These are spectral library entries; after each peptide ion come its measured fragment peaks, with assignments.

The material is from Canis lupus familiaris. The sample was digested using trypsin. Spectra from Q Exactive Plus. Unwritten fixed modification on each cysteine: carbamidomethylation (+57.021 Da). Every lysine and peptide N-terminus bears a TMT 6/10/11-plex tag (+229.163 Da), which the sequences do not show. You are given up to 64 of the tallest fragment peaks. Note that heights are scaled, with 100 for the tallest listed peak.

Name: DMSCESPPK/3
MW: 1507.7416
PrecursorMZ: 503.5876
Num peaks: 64
101.0714 5
102.0553 26 Imm-E
110.0715 34
116.0168 8
120.0808 7
132.0809 6
133.0431 19 Imm-C(cam)
136.0756 5
155.1164 8
156.1223 6
157.0973 11
159.0914 24
167.0551 6
171.0764 7
171.1490 70
173.1494 9
175.1188 5
183.1128 7
186.1531 6
189.0871 6
199.0712 11
199.1439 31
201.1228 9
217.0817 16
230.1700 77 intact tag
237.1679 15 y(2)²⁺
248.1806 29
285.6941 32 y(3)²⁺
290.0811 4
299.0615 11
330.1647 5
345.1967 22 b(1)
376.2753 100 y(1)
388.2816 5
388.7769 13
402.1782 8
448.2424 6 a(2)
452.8244 30
473.3282 94 y(2)
476.2377 15 b(2)
477.3229 51
487.3110 7
535.2757 7 a(3)
545.2609 9 b(3)-H2O
563.2697 27 b(3)
570.3813 26 y(3)
580.2943 5
590.4069 27
632.2902 17
657.4152 6 y(4)
675.8929 5
676.3972 13
695.3043 12 a(4)
705.4331 17
723.2996 18 b(4)
806.4813 34
824.3448 11 a(5)
848.5386 5
849.5402 13
850.5387 14
852.3420 18 b(5)
911.3758 6 a(6)
921.3594 7 b(6)-H2O
939.3698 8 b(6)
Confidence: 0.99

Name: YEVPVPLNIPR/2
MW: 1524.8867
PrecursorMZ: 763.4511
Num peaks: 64
101.0715 4
102.0554 13 Imm-E
110.0715 22
112.0872 4 Imm-R-NH3
115.0869 6
119.0491 7
120.0809 14
136.0756 56 Imm-Y
159.0919 4
173.1489 8
175.1189 12 y(1)
183.1484 5
186.1525 7
211.1440 7
213.0869 8
217.0811 5
227.1029 5
230.1700 81 intact tag
237.1219 5
237.1675 11
245.0765 7
248.1803 36
255.1452 12 y(2)-NH3
272.1710 11 y(2)
316.1425 7
317.2023 8
325.1861 17 internal-PLN
326.1362 4
328.1132 7
365.2390 8 a(1)
376.2753 38
393.2336 12 b(1)
438.2738 6 internal-PLNI
473.3281 100
481.2709 4
494.2814 7 a(2)
521.2927 7
522.2753 32 b(2)
572.3946 9
593.3487 6 a(3)
621.3441 19 b(3)
634.3831 7
709.4390 6 y(6)
735.4371 6
817.4650 17 b(5)
864.3450 7
865.3499 8
905.5579 24 y(8)
949.4437 4
950.4430 5
977.4332 6
978.4319 7
1004.6238 9 y(9)
1078.4811 4
1079.4823 6
1106.4786 9
1107.4718 22
1133.6719 5 y(10)
1206.5436 4
1320.5641 5
1321.5656 10
1370.7775 16
1371.7780 20
1533.6521 4
Confidence: 0.99

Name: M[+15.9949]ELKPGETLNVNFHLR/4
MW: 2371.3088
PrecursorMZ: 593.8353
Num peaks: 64
101.0713 7
102.0554 10 Imm-E
110.0716 80 Imm-H
120.0810 59 Imm-F
136.0759 12
155.0815 17 internal-PG
175.1190 47 y(1)
186.1235 9
187.1440 8
213.1353 10 y(3)²⁺
230.1703 81 intact tag
248.1806 41
251.1495 8 internal-HL
284.1239 22 internal-PGE
285.1341 14 internal-FH
288.2029 21 y(2)
301.2075 10
367.1610 13
376.2762 17
385.1714 10 internal-PGET
408.2360 11 y(3)-NH3
425.2620 27 y(3)
442.8034 12
456.7995 58
458.2852 11
473.3289 19
474.8009 9
488.2974 8
488.7990 100 b(4)²⁺
506.2458 11 b(2)
533.8395 8
572.3293 35 y(4)
584.3639 13
586.3370 43
598.3584 39
626.8712 12
630.3576 42 b(7)²⁺
634.8835 15
639.8771 19
648.8817 38
658.8656 9
666.8875 9
669.3419 11 y(5)-NH3
671.8764 17 b(8)-H2O²⁺
680.8810 45 b(8)²⁺
686.3729 67 y(5)
691.4283 9
696.3521 8
697.3409 14
699.4271 22
700.3882 12
705.4239 16
722.4105 14
737.4239 18 b(9)²⁺
762.4460 31
777.4357 10
785.4415 24 y(6)
786.9307 16
794.4442 29 b(10)²⁺
795.4364 20
813.4575 18
882.4581 11 y(7)-NH3
899.4844 34 y(7)
910.4471 8
Confidence: 0.99

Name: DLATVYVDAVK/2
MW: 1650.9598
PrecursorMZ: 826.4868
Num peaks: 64
110.0716 21
120.0808 12
136.0756 20 Imm-Y
155.1255 4
173.1493 14
176.1594 3
186.1526 9
188.1593 4
201.1230 4 internal-TV
222.1578 3
229.1676 4
230.1700 100 intact tag
247.1963 3
248.1803 30
263.1385 4 internal-VY
273.2121 14
344.1948 4
345.1967 84 b(1)
375.2740 3
376.2752 81 y(1)
378.1662 4 internal-YVD
430.2862 25 a(2)
449.2043 3 internal-YVDA
458.2812 43 b(2)
475.3438 23 y(2)
501.3239 9 a(3)
528.3185 3
529.3181 52 b(3)
545.3810 4
546.3808 84 y(3)
561.3552 4
586.3372 10
602.3722 8 a(4)
612.3560 16 b(4)-H2O
630.3652 59 b(4)
632.3921 5
661.4082 29 y(4)
701.4386 12 a(5)
708.4269 4
711.4238 19 b(5)-H2O
728.4350 3
729.4335 48 b(5)
760.4775 21 y(5)
804.4734 5
817.4806 18 prec-H2O²⁺
819.3972 4
864.5005 4 a(6)
892.4968 32 b(6)
923.5391 39 y(6)
991.5670 14 b(7)
1022.6078 13 y(7)
1023.6288 5
1106.5938 40 b(8)
1123.6527 17 y(8)
1177.6317 15 b(9)
1194.6904 12 y(9)
1276.6963 9 b(10)
1307.7729 8 y(10)
1422.7958 6
1479.8319 4
1493.8649 6
1494.8398 8
1496.8444 15
1497.8467 29
Confidence: 0.99